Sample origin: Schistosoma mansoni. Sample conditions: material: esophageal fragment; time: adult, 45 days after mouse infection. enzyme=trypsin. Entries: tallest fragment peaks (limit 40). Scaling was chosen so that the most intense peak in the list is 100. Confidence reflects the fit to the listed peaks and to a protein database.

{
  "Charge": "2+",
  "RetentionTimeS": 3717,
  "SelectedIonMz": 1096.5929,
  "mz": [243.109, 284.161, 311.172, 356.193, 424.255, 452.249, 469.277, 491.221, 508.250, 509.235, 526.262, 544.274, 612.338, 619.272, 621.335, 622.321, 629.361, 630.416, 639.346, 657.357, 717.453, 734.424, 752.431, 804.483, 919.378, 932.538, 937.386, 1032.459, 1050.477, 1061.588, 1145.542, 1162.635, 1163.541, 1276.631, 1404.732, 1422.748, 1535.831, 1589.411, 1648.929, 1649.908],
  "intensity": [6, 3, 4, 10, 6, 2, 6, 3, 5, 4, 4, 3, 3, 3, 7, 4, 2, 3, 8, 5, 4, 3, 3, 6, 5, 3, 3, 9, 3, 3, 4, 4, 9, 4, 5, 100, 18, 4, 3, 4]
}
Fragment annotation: y6 = 630.416, y7 +S = 717.453, y8 +S = 804.483, y9 +Q = 932.538, y10 +E = 1061.588, y11 +T = 1162.635, y13 +PY = 1422.748, y14 +L = 1535.831, y15 +L = 1648.929, b6 = 544.274, b7 +L = 657.357, y13-H2O = 1404.732, b3-H2O = 284.161, b6-H2O = 526.262, b7-H2O = 639.346, b8-H2O = 752.431, a7 = 629.361, internal GGQ = 243.109, internal IGGQ = 356.193, internal PYTEQ = 619.272
Top hit: STIGGQLLPYTEQSSGSIIIK (confidence 90%)
PTMs: none
Calculated monoisotopic mass: 2191.1736 Da
Precursor mass error: -1.1 ppm
Matched intensity: 69%
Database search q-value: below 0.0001
Neutral mass: 2191.171 Da
Stretches of unproven order: S1-Q6, P9-Y10, G16-K21